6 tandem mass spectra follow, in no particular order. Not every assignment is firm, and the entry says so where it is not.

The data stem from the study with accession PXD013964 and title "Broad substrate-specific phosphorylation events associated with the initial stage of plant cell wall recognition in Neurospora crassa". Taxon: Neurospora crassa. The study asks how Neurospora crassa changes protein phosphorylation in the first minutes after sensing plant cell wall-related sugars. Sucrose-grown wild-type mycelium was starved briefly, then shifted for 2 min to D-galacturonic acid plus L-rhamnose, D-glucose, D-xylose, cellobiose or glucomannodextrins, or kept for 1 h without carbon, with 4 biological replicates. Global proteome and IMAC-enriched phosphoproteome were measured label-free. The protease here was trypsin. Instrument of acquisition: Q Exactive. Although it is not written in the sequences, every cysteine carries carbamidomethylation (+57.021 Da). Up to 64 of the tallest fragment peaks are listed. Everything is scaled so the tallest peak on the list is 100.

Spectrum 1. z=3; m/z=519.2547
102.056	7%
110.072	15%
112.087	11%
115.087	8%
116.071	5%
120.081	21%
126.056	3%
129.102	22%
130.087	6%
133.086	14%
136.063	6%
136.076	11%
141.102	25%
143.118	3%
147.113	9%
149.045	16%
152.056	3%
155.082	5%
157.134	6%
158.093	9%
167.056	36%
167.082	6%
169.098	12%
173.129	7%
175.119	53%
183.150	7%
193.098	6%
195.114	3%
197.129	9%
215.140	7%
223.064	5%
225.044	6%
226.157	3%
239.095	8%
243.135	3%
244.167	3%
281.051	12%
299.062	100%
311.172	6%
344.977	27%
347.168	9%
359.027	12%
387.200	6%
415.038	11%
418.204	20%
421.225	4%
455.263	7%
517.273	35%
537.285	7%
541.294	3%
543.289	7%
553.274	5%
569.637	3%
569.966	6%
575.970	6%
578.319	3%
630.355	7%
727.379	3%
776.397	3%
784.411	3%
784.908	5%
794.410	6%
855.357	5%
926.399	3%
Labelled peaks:
- imm R-NH3, 112.087
- y1-NH3, 158.093
- y1, 175.119
- y3, 347.168
- y4, 418.204
- y5, 517.273
- y6, 630.355
- b8, 855.357
- b9, 926.399
Proposed sequence: KSSASS[Phospho]LNAIVAGDR
Probability: 45%
Not ruled out: KSSAS[Phospho]SLNAIVAGDR - 30%; KS[Phospho]SASSLNAIVAGDR - 15%; KSS[Phospho]ASSLNAIVAGDR - 10%
Taxon: Neurospora crassa; Neutral mass: 1554.742 Da

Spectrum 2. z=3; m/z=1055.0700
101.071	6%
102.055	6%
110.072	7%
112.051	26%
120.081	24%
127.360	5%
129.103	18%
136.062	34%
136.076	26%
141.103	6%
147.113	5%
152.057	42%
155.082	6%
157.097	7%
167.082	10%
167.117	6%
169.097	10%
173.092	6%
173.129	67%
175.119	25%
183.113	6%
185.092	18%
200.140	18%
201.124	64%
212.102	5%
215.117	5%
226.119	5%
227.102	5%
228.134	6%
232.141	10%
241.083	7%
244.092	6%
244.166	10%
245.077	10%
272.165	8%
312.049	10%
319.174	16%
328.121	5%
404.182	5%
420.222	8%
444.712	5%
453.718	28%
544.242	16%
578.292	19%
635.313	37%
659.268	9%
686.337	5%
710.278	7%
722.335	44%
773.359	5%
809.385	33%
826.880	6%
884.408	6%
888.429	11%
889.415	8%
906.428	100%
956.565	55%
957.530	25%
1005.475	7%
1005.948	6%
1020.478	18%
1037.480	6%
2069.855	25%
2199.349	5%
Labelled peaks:
- imm E, 102.055
- imm Y, 136.076
- AP-CO internal, 141.103
- PG internal, 155.082
- PS-CO internal, 157.097
- PS-H2O internal, 167.082
- AP internal, 169.097
- a2, 173.129
- y1, 175.119
- b2-H2O, 183.113
- PS internal, 185.092
- b2, 201.124
- NP internal, 212.102
- y2-NH3, 215.117
- y2, 232.141
- EN internal, 244.092
- a3, 244.166
- ED internal, 245.077
- b3, 272.165
- y3, 319.174
- y4, 420.222
- y10-H2O++, 444.712
- y10++, 453.718
- PPGYE internal, 544.242
- y6, 578.292
- y7, 635.313
- PPGYED internal, 659.268
- y8, 722.335
- y9, 809.385
- y10-H2O, 888.429
- y10-NH3, 889.415
- y10, 906.428
- y11, 1020.478
Proposed sequence: SIAPPGYEDLS[Phospho]DS[Phospho]DYDEENPSSGGTTSGR
Probability: 40%
Not ruled out: SIAPPGYEDLS[Phospho]DSDY[Phospho]DEENPSSGGTTSGR - 20%; SIAPPGYEDLSDS[Phospho]DY[Phospho]DEENPSSGGTTSGR - 10%; SIAPPGY[Phospho]EDLS[Phospho]DSDYDEENPSSGGTTSGR - 10%
Neutral mass: 3162.188 Da

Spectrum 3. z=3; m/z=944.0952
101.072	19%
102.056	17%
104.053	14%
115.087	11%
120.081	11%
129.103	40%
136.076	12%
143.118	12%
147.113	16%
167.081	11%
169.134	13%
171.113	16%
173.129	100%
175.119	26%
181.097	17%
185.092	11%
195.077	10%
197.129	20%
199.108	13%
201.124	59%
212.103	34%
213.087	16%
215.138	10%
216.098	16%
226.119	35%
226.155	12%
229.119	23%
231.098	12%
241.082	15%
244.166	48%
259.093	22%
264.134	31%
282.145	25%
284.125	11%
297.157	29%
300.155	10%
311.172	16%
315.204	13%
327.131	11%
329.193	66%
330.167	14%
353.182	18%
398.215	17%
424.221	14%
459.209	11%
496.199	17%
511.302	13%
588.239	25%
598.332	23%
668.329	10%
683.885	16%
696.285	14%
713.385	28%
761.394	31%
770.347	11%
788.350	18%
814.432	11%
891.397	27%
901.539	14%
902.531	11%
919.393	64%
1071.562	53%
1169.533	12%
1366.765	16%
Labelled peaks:
- imm E, 102.056
- imm M, 104.053
- imm Y, 136.076
- y1, 175.119
- PTT-H2O internal, 282.145
- PTT internal, 300.155
- PNV internal, 311.172
- y3, 329.193
- TVE internal, 330.167
- y4-H3PO4, 398.215
- y5-H3PO4, 511.302
- b5, 588.239
- y6-H3PO4, 598.332
- y7-H3PO4, 761.394
- b7-H2O, 770.347
- b7, 788.350
- a8, 891.397
- b8, 919.393
- y10-H3PO4, 1071.562
- y10, 1169.533
Proposed sequence: SRNDDLSMPTTVENTPNVYSLS[Phospho]PGR
Probability: 90%
Modifications: phosphorylation on S22; Formula: C114H185N34O46PS; Bond coverage: 6 of 24; Taxon: Neurospora crassa; Neutral mass: 2829.264 Da; Order not fixed by the main ion series: S1-D5, L6-S7, P9-T15, P16-S22, P23-G24

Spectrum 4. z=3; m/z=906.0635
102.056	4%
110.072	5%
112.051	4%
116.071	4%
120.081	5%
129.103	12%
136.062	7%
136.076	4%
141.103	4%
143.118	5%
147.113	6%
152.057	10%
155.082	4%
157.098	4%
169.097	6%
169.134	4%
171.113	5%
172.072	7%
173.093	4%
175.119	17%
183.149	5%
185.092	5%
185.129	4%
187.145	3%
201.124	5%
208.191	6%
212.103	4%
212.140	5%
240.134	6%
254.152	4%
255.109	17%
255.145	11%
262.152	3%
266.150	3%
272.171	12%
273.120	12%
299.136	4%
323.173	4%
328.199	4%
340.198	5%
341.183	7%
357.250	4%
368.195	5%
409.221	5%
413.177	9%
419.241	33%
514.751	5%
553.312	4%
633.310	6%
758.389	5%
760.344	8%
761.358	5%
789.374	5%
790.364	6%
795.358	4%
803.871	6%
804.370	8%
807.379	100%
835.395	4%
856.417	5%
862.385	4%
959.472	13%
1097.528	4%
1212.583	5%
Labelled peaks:
- imm H, 110.072
- imm F, 120.081
- b2, 172.072
- y1, 175.119
- b3-H2O, 255.109
- y2, 262.152
- b3, 273.120
- PSN internal, 299.136
- b4-H2O, 368.195
- y3, 409.221
- PSNN internal, 413.177
- y9-H3PO4++, 514.751
- y5, 633.310
- y8, 959.472
- y11-H3PO4, 1212.583
Proposed sequence: GNTLAS[Phospho]IASVPSNNPSS[Phospho]PTQSHFSR
Probability: 35%
Not ruled out: GNTLASIAS[Phospho]VPSNNPSS[Phospho]PTQSHFSR - 25%; GNTLASIASVPS[Phospho]NNPSS[Phospho]PTQSHFSR - 20%
Neutral mass: 2715.169 Da

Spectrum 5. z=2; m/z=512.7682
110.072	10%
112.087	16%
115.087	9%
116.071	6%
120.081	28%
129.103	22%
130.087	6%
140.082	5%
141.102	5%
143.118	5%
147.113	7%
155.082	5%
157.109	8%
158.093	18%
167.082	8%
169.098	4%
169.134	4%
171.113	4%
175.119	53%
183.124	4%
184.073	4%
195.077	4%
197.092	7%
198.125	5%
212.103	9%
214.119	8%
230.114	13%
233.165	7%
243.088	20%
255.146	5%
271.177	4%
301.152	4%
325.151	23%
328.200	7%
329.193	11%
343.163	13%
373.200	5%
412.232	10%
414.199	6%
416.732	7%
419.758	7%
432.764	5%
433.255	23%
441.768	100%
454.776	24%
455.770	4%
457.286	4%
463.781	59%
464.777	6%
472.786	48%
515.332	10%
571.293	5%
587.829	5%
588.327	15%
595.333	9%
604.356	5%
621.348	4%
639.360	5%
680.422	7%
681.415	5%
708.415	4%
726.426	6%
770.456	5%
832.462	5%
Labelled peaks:
- imm R-NH3, 112.087
- y1-H2O, 157.109
- y1-NH3, 158.093
- y1, 175.119
- y2-NH3, 271.177
- y3-NH3, 328.200
- b3, 329.193
- b4-H3PO4, 412.232
- precursor-H3PO4++, 463.781
- y5, 515.332
- b7-H3PO4, 639.360
- y8-H3PO4, 770.456
Proposed sequence: RATT[Phospho]GLGLR
Probability: 98%
Modifications: phosphorylation on T4; Formula: C39H74N15O15P; Bond coverage: 3 of 8; Taxon: Neurospora crassa; Neutral mass: 1023.522 Da; Order not fixed by the main ion series: R1-T3, G5-L8

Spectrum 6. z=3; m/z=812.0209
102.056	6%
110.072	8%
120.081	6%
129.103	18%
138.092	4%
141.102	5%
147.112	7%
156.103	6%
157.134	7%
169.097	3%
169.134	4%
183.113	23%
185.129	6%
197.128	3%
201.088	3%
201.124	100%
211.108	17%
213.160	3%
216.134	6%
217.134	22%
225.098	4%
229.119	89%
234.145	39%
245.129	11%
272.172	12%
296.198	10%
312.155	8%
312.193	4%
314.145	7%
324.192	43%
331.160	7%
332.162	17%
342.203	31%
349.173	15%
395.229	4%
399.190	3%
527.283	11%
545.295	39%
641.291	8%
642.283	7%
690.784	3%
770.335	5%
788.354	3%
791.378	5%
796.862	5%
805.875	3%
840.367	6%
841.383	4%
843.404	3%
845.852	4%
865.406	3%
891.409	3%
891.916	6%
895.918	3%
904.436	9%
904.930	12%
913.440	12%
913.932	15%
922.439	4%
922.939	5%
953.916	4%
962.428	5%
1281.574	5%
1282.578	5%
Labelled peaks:
- a1, 102.056
- imm H, 110.072
- imm F, 120.081
- y1-H2O, 129.103
- AP-CO internal, 141.102
- y1, 147.112
- LA-CO internal, 157.134
- AP internal, 169.097
- PV-CO internal, 169.134
- LA internal, 185.129
- PV internal, 197.128
- a2, 201.124
- b2-H2O, 211.108
- VL internal, 213.160
- y2-H2O, 216.134
- PF-CO internal, 217.134
- b2, 229.119
- y2, 234.145
- PF internal, 245.129
- PVD internal, 312.155
- b3-H2O, 324.192
- y3-H2O, 331.160
- PFS internal, 332.162
- b3, 342.203
- y3, 349.173
- b4-H2O, 395.229
- PVDS internal, 399.190
- y5-H2O, 527.283
- y5, 545.295
- y15-H3PO4++, 840.367
- y17-H3PO4++, 962.428
Proposed sequence: EVLAPFSMS[Phospho]HTNGRTT[Phospho]PVDSK
Probability: 35%
Not ruled out: EVLAPFSMSHT[Phospho]NGRTT[Phospho]PVDSK - 15%; EVLAPFSMSHTNGRT[Phospho]T[Phospho]PVDSK - 15%; EVLAPFSMS[Phospho]HT[Phospho]NGRTTPVDSK - 10%
Neutral mass: 2433.041 Da